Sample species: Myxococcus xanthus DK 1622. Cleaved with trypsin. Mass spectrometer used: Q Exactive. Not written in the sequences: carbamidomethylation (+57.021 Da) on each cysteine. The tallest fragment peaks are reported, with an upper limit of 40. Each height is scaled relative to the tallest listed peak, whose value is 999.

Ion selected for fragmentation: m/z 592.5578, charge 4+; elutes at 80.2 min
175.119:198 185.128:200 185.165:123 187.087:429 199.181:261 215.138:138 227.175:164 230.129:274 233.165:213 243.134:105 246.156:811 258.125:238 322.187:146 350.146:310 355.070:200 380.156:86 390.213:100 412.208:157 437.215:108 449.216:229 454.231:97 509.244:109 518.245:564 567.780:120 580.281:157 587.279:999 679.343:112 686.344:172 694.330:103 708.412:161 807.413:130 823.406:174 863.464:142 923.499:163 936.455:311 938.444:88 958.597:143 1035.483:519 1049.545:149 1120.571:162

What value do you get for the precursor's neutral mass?
In daltons, 2366.202, from (m/z − 1.00728) × 4.

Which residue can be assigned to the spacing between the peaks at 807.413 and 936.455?
The match is glutamate (E): gap 129.042, residue mass 129.043.

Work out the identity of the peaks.
587.28 y5, 246.16 y2, 518.25 y9^2, 1035.48 y9, 936.46 b8, 350.15 internal PDH, 230.13 a2, 258.13 b2, 449.22 internal VPDH, 185.13 internal LA, 175.12 y1, 823.41 y7, 686.34 y6, 1120.57 b10, 412.21 y7^2, 1049.55 b9, 215.14 internal LE-28, 807.41 b7, 567.78 y10^2, 509.24 y9-18^2, 437.22 internal LEHG, 243.13 internal LE, 694.33 b6, 938.44 y8

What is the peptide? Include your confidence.
AWLEHGIELALVPDHVPEDAR (confident, 99%)